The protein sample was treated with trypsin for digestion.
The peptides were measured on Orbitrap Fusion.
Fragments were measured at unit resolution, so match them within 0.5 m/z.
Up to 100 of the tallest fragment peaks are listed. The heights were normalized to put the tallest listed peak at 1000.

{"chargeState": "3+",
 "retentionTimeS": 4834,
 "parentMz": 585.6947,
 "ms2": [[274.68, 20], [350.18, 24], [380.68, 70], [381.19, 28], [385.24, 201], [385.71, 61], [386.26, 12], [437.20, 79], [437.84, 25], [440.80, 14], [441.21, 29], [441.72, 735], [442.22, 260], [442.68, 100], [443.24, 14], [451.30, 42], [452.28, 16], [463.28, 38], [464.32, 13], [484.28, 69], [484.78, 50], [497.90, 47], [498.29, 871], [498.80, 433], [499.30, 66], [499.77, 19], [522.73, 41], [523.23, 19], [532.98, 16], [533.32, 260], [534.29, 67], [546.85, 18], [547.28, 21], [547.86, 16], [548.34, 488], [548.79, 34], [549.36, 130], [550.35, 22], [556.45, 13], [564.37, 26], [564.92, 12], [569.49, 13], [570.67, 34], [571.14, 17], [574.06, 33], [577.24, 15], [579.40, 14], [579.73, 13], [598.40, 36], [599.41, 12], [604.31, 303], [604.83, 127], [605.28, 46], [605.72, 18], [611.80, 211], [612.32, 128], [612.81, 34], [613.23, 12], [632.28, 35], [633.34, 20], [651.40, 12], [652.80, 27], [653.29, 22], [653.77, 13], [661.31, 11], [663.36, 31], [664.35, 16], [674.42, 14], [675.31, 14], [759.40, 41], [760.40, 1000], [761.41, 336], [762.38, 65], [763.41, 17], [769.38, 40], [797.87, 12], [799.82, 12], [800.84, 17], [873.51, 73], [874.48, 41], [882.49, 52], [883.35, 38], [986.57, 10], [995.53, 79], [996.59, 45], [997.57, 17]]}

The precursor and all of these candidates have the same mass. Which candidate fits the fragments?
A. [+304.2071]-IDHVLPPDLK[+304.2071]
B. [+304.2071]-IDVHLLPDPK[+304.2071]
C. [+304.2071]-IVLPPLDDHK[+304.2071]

Answer B: [+304.2071]-IDVHLLPDPK[+304.2071]. Count of matched b and y ions: 12 for A, 21 for B and 2 for C.

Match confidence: confident
Annotation:
ion	m/z
y4^2	380.68
b4^2	385.24
y5^2	437.20
b5^2	441.72
y1	451.30
y1 isotope	452.28
b6^2	498.29
b2	533.32
b2 isotope	534.29
y2	548.34
b8^2	604.83
y8^2	611.80
b3	632.28
b9^2	652.80
y3	663.36
y3 isotope	664.35
y4	760.40
y4 isotope	761.41
b4	769.38
y5	873.51
y5 isotope	874.48
b5	882.49
b6	995.53
b6 isotope	996.59